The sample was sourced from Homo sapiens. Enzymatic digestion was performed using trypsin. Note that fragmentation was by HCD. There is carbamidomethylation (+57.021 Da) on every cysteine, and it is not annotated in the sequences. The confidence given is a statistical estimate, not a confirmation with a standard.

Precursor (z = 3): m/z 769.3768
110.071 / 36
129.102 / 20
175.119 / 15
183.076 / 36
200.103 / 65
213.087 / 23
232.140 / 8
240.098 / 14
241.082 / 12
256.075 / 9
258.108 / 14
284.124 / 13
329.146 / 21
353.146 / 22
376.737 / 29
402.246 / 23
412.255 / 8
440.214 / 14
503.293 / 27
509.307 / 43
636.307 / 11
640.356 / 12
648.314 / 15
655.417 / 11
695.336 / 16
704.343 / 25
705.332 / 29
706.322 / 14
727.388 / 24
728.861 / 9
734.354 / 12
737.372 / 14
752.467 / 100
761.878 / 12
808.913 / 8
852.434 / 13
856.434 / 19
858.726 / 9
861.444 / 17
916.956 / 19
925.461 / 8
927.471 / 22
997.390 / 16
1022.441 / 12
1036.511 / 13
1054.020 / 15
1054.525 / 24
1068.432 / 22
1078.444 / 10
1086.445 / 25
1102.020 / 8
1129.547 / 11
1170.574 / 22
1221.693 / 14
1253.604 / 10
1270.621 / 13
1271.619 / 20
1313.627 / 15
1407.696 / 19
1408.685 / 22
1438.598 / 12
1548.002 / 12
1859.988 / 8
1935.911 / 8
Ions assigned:
- 110.071: imm(H)
- 175.119: y1+
- 183.076: b2-NH3+
- 200.103: b2+
- 232.140: y2+
- 329.146: b3+
- 402.246: y4+
- 503.293: y5+
- 636.307: y12++
- 640.356: y6+
- 727.388: y7+
- 808.913: y15-H2O++
- 852.434: y16-H2O++
- 856.434: y8+
- 861.444: y16++
- 916.956: y17-NH3++
- 925.461: y17++
- 927.471: y9+
- 1054.020: y19++
- 1054.525: y19++ isotope
- 1170.574: y11+
- 1253.604: y12-H2O+
- 1271.619: y12+
- 1408.685: y13+
Putative peptide: AQEQQSLIHTN[Deamidated]QAESHTAVGR (uncertain); alternatively AQEQQ[Deamidated]SLIHTNQAESHTAVGR (outside chance); alternatively AQEQQSLIHTNQ[Deamidated]AESHTAVGR (outside chance)
The doubt is over which residue is modified.
Source protein: Multimerin-1 (MMRN1, Q13201); Location: 284-304; Taxon: Homo sapiens; Measured neutral mass: 2305.109 Da
Probable co-eluting peptide: DHTDQTSETAPDASVPPSVKPK (3+), giving y6+ 655.417, y7+ 752.467, b10+ 1086.445, y12+ 1221.693